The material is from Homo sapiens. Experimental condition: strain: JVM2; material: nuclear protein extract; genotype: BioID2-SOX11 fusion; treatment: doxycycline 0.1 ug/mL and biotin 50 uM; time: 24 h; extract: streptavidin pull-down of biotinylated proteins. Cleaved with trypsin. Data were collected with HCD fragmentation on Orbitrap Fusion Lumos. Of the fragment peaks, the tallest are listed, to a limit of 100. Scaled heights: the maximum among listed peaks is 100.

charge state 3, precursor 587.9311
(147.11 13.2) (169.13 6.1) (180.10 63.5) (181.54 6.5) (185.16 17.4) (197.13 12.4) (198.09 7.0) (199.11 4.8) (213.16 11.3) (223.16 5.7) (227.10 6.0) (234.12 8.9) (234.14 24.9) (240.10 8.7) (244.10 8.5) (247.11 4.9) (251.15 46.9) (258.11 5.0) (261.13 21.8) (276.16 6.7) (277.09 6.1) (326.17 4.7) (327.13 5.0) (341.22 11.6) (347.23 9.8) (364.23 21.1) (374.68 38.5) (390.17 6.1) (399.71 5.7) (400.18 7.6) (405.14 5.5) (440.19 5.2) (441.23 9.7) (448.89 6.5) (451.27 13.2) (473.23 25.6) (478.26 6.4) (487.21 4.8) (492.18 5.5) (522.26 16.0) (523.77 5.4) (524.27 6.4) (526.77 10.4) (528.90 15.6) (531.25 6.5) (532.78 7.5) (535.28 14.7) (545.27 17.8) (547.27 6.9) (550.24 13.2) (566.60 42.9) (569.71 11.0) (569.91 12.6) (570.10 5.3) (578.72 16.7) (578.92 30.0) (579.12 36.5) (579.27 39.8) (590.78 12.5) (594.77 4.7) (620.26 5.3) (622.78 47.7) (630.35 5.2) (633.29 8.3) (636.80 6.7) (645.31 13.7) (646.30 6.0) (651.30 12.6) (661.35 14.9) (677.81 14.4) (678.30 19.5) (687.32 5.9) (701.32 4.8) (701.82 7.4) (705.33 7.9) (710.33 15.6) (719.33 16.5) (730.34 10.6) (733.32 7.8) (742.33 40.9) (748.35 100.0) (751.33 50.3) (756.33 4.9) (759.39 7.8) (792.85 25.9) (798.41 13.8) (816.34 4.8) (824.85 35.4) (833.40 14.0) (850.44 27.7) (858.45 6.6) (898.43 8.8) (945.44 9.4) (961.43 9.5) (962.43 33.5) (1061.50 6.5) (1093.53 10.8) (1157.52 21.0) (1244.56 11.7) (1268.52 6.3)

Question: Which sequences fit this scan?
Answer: IM(+15.99)EQSPDM(+15.99)HNAEISK - firm, 99%

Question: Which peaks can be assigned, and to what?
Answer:
* 147.11 = y1
* 234.14 = y2
* 347.23 = y3
* 661.35 = y6
* 798.41 = y7
* 399.71 = y7^2
* 945.44 = y8
* 473.23 = y8^2
* 1157.52 = y10
* 579.27 = y10^2
* 1244.56 = y11
* 622.78 = y11^2
* 751.33 = y13^2
* 824.85 = y14^2
* 550.24 = y14^3
* 261.13 = b2
* 390.17 = b3
* 441.23 = y8-CH4SO^2
* 1093.53 = y10-CH4SO
* 547.27 = y10-CH4SO^2
* 590.78 = y11-CH4SO^2
* 677.81 = y12-H2O^2
* 678.30 = y12-NH3^2
* 719.33 = y13-CH4SO^2
* 742.33 = y13-H2O^2
* 792.85 = y14-CH4SO^2
* 816.34 = y14-NH3^2
* 197.13 = b2-CH4SO
* 326.17 = b3-CH4SO
* 566.60 = precursor-CH4SO^3
* 405.14 = M(+15.99)EQ internal
* 492.18 = M(+15.99)EQS internal